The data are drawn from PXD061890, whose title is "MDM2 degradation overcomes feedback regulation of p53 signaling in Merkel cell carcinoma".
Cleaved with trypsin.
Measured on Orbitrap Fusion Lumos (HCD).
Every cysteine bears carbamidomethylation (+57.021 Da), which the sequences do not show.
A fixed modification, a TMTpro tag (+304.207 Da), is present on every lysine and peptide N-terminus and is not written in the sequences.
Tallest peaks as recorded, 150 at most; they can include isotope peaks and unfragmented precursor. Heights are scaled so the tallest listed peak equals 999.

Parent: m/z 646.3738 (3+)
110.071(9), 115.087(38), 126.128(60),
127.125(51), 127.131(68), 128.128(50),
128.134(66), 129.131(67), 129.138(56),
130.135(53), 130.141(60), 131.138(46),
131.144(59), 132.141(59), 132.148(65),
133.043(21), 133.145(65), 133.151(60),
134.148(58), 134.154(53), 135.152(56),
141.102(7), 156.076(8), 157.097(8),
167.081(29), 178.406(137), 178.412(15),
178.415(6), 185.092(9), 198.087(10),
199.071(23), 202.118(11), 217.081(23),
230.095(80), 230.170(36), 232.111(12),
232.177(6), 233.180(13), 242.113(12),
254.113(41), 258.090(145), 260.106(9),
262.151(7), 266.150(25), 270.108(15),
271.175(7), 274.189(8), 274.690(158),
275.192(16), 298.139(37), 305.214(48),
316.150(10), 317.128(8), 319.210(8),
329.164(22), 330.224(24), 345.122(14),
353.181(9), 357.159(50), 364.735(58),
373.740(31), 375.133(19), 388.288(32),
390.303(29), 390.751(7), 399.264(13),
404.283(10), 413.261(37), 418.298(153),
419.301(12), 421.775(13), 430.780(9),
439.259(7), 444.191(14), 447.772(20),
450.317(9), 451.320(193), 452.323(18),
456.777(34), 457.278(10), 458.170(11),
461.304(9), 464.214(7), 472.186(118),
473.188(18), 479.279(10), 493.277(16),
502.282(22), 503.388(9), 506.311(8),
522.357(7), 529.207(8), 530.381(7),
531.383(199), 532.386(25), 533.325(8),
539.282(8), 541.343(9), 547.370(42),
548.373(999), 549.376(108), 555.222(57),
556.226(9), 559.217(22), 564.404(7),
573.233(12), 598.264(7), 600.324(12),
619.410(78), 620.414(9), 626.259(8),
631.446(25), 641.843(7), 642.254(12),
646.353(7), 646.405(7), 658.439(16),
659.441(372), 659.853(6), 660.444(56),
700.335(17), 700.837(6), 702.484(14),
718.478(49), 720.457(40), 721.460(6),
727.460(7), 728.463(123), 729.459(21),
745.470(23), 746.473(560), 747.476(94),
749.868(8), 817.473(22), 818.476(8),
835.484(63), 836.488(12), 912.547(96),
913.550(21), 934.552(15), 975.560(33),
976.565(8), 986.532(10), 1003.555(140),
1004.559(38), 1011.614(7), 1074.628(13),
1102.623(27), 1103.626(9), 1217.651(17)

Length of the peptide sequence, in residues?
Its length is 12 residues.

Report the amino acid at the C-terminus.
K = lysine.

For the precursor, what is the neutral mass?
1936.100 Da; that is (m/z − 1.00728) times 3.

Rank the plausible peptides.
LLQSPCVDTAPK - confident

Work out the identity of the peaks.
126.128: tag reporter, 127.125: tag reporter, 127.131: tag reporter, 128.128: tag reporter, 128.134: tag reporter, 129.131: tag reporter, 129.138: tag reporter, 130.135: tag reporter, 130.141: tag reporter, 131.138: tag reporter, 131.144: tag reporter, 132.141: tag reporter, 132.148: tag reporter, 133.043: Imm-C(cam), 133.145: tag reporter, 133.151: tag reporter, 134.148: tag reporter, 134.154: tag reporter, 135.152: tag reporter, 157.097: int SP-CO, 167.081: int SP-H2O, 185.092: int SP, 199.071: int DT-H2O, 217.081: int DT, 230.095: int PC-CO, 232.111: int CV-CO, 258.090: int PC, 260.106: int CV, 274.690: y2++, 275.192: y2++ isotope, 298.139: int VDT-H2O, 305.214: intact tag, 316.150: int VDT, 345.122: int SPC, 357.159: int PCV, 375.133: int CVD, 390.303: a1, 418.298: b1, 419.301: b1 isotope, 444.191: int SPCV, 451.320: y1, 452.323: y1 isotope, 472.186: int PCVD, 473.188: int PCVD isotope, 503.388: a2, 531.383: b2, 532.386: b2 isotope, 539.282: y7-NH3++, 548.373: y2, 549.376: y2 isotope, 573.233: int PCVDT, 619.410: y3, 620.414: y3 isotope, 631.446: a3, 659.441: b3, 660.444: b3 isotope, 718.478: a4, 720.457: y4, 721.460: y4 isotope, 728.463: b4-H2O, 746.473: b4, 747.476: b4 isotope, 817.473: y5-H2O, 818.476: y5-H2O isotope, 835.484: y5, 836.488: y5 isotope, 934.552: y6, 975.560: a6, 976.565: a6 isotope, 986.532: b6-NH3, 1003.555: b6, 1004.559: b6 isotope, 1074.628: a7, 1102.623: b7, 1103.626: b7 isotope, 1217.651: b8

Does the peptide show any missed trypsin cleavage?
None were missed.